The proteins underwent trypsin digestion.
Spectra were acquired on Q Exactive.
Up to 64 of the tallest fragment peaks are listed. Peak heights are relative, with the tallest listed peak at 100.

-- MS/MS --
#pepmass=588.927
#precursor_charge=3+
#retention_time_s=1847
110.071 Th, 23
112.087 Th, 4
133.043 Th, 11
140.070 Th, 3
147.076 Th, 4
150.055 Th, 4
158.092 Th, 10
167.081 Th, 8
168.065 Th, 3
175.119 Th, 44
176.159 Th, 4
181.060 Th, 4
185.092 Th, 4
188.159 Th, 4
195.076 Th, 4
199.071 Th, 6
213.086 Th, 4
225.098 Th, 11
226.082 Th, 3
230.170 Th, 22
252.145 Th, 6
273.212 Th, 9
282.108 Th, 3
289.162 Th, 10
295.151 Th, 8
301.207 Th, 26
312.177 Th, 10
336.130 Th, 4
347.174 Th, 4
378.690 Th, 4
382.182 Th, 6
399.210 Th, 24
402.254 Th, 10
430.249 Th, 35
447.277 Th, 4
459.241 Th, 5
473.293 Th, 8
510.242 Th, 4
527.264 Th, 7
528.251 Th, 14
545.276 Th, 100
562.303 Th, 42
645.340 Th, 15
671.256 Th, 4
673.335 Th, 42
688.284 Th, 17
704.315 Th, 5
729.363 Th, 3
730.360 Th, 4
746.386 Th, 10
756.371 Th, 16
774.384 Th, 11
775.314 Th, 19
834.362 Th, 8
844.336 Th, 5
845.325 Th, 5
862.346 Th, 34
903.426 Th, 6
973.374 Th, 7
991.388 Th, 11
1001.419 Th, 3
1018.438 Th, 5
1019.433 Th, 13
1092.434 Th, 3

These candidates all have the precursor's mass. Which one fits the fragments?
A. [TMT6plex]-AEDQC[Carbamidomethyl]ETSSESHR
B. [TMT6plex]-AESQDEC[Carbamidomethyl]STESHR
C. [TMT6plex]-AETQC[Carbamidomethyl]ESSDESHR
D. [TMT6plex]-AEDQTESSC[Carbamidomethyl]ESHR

Selected: D, [TMT6plex]-AEDQTESSC[Carbamidomethyl]ESHR. The matched b and y ions number 9 for A, 7 for B, 6 for C and 15 for D.

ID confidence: near certain
Matched peaks: {"imm. H": 110.07, "imm. R-NH3": 112.09, "imm. C(cam)": 133.04, "y1-NH3": 158.09, "y1": 175.12, "int SH": 225.10, "intact tag": 230.17, "a1": 273.21, "y2-NH3": 295.15, "b1": 301.21, "y2": 312.18, "y5-NH3(2+)": 336.13, "y3-NH3": 382.18, "y3": 399.21, "a2": 402.25, "b2": 430.25, "y4-H2O": 510.24, "b3-H2O": 527.26, "y4": 528.25, "b3": 545.28, "a4": 645.34, "y5-NH3": 671.26, "b4": 673.34, "y5": 688.28, "a5": 746.39, "b5-H2O": 756.37, "b5": 774.38, "y6": 775.31, "y7-H2O": 844.34, "y7-NH3": 845.33, "y7": 862.35, "b6": 903.43, "y8-H2O": 973.37, "y8": 991.39, "y9": 1092.43}